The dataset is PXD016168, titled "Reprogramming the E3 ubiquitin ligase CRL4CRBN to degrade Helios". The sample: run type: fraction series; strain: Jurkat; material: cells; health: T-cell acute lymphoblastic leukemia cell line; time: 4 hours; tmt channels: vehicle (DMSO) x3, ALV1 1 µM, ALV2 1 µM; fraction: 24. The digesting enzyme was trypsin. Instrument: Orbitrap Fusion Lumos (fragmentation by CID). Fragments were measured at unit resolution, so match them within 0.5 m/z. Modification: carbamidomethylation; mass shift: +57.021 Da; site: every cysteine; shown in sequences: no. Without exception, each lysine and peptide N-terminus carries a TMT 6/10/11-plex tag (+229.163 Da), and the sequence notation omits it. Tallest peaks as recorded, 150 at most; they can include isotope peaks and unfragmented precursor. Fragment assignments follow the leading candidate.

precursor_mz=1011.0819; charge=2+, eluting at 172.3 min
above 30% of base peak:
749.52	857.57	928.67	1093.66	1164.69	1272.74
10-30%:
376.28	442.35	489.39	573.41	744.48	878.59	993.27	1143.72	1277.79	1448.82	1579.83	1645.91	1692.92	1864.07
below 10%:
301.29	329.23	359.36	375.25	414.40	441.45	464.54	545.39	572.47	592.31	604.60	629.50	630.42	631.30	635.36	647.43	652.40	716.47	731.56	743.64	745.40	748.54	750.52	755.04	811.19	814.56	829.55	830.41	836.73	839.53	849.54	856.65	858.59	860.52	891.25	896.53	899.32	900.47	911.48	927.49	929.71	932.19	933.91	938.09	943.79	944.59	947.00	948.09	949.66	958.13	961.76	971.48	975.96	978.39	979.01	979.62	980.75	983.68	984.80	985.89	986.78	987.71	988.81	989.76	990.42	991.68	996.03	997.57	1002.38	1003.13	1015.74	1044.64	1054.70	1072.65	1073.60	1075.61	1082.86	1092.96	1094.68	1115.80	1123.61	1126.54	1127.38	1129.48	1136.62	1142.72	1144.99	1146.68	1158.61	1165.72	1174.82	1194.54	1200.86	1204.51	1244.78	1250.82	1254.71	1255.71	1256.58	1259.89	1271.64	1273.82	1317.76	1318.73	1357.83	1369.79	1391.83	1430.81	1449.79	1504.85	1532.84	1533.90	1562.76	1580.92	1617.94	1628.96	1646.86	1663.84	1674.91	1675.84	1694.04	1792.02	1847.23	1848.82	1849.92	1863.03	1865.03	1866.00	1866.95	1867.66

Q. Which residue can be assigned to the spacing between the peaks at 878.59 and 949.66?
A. Spacing 71.07 -> alanine (A), residue mass 71.04.

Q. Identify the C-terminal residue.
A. The residue is lysine (K).

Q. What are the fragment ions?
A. 376.28 [y1]; 489.39 [y2]; 652.40 [y3]; 749.52 [y4]; 878.59 [y5]; 949.66 [y6]; 1093.66 [y8]; 1164.69 [y9]; 1277.79 [y10]; 1391.83 [y11]; 1448.82 [y12]; 1579.83 [y13]; 1692.92 [y14]; 329.23 [b1]; 442.35 [b2]; 573.41 [b3]; 630.42 [b4]; 744.48 [b5]; 857.57 [b6]; 928.67 [b7]; 1015.74 [b8]; 1072.65 [b9]; 1143.72 [b10]; 1272.74 [b11]; 1532.84 [b13]; 1645.91 [b14]; 731.56 [y4-H2O]; 860.52 [y5-H2O]; 1146.68 [y9-H2O]; 997.57 [b8-H2O]; 1054.70 [b9-H2O]; 1254.71 [b11-H2O]; 1255.71 [b11-NH3]; 716.47 [a5]; 829.55 [a6]; 987.71 [a8]; 1244.78 [a11]; 1617.94 [a14]; 1002.38 [parent-H2O++]; 631.30 [b4 M+1]; 745.40 [b5 M+1]; 750.52 [y4 M+1]; 858.59 [b6 M+1]; 929.71 [b7 M+1]; 1073.60 [b9 M+1]; 1094.68 [y8 M+1]; 1165.72 [y9 M+1]; 1256.58 [b11-NH3 M+1]; 1273.82 [b11 M+1]; 1449.79 [y12 M+1]; 1533.90 [b13 M+1]; 1580.92 [y13 M+1]; 1646.86 [b14 M+1]; 1694.04 [y14 M+1]

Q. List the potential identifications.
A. VLMGNIASGAEPYIK (prob. 99%)

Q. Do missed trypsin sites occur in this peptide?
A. There are none.

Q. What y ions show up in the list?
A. y1, y2, y3, y4, y5, y6, y8, y9, y10, y11, y12, y13 and y14.